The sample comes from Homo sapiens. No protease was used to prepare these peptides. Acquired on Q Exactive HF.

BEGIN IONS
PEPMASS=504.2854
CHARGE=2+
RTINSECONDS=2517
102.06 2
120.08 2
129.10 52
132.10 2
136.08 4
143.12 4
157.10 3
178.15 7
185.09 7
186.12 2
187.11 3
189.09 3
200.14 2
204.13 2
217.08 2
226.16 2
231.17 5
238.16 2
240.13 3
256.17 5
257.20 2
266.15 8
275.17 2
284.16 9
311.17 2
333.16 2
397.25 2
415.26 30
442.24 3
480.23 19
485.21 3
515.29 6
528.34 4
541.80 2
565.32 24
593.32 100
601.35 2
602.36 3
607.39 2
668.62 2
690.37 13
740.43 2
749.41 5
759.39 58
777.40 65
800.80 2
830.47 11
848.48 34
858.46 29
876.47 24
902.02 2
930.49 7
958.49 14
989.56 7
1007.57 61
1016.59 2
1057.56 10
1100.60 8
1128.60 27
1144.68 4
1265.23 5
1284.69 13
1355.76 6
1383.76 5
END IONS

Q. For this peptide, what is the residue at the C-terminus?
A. Leucine or isoleucine, written L/I.

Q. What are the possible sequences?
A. REGHLPSVL
Posterior probability: 99%

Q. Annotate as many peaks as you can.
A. y1 at 132.10; y2 at 231.17; y4 at 415.26; y5 at 528.34; b4 at 480.23; b5 at 593.32; b6 at 690.37; b7 at 777.40; b8 at 876.47; y4-H2O at 397.25; b7-H2O at 759.39; b8-H2O at 858.46; a5 at 565.32; a7 at 749.41; a8 at 848.48; parent at 1007.57; PS-CO internal at 157.10; PS internal at 185.09; SV internal at 187.11; PSV-H2O internal at 266.15; PSV internal at 284.16; E immonium at 102.06